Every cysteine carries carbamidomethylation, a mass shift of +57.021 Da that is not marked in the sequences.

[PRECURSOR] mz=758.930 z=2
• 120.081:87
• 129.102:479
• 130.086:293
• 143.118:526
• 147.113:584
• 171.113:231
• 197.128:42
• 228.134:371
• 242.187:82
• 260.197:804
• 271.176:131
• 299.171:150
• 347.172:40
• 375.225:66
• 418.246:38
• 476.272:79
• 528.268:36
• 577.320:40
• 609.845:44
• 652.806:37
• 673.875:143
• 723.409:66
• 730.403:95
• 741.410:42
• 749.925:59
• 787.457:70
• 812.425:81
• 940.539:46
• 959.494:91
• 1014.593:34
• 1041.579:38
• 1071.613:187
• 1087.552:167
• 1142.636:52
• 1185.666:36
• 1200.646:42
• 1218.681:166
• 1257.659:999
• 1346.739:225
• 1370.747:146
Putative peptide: AVGAFGARPLTTDLK
Reliability: almost certain
Other contenders: none found
Calculated monoisotopic mass: 1515.8409 Da | Share of listed intensity explained: 92% | Stretches of unproven order: A7-R8, P9-L10
Annotation: 147.113 [y1] | 260.197 [y2] | 375.225 [y3] | 476.272 [y4] | 577.320 [y5] | 787.457 [y7] | 1014.593 [y9] | 1071.613 [y10] | 1218.681 [y11] | 609.845 [y11++] | 1346.739 [y13] | 673.875 [y13++] | 723.409 [y14++] | 171.113 [b2] | 228.134 [b3] | 299.171 [b4] | 730.403 [b8] | 940.539 [b10] | 1041.579 [b11] | 1142.636 [b12] | 1257.659 [b13] | 1370.747 [b14] | 129.102 [y1-H2O] | 130.086 [y1-NH3] | 242.187 [y2-H2O] | 143.118 [a2] | 271.176 [a4] | 749.925 [precursor-H2O++] | 347.172 [AFGA internal] | 528.268 [PLTTD internal] | 120.081 [immonium F]

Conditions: Organism of origin: Myxococcus xanthus DK 1622. Conditions of this sample: strain: DK1622 derivative. The digestion used trypsin. Mass spectrometer used: Q Exactive.